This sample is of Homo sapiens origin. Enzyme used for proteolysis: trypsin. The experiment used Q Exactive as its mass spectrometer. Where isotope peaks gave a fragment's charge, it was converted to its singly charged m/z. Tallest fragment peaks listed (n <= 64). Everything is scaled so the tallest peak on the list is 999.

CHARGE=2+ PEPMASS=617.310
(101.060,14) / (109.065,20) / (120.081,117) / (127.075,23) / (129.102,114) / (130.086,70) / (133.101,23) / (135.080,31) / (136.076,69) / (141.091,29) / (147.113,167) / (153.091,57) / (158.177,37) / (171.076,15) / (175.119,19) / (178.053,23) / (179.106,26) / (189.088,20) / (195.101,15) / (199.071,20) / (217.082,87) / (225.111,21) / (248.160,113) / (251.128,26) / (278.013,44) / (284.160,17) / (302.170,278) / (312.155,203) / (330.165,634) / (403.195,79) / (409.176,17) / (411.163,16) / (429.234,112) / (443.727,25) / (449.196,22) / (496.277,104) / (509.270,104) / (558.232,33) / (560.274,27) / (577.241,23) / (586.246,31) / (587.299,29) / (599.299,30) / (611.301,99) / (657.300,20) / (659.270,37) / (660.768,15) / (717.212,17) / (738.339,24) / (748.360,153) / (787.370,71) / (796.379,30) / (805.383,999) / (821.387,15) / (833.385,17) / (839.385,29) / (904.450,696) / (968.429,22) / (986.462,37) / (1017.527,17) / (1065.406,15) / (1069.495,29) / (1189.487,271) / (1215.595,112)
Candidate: SEIRNDRMGR (prob. 80%); or anything else (prob. 20%)
Assignments:
175.119: y1
748.360: y6
904.450: y7
1017.527: y8
509.270: y8^2
217.082: b2
330.165: b3
443.727: y7-18^2
199.071: b2-18
312.155: b3-18
189.088: a2
302.170: a3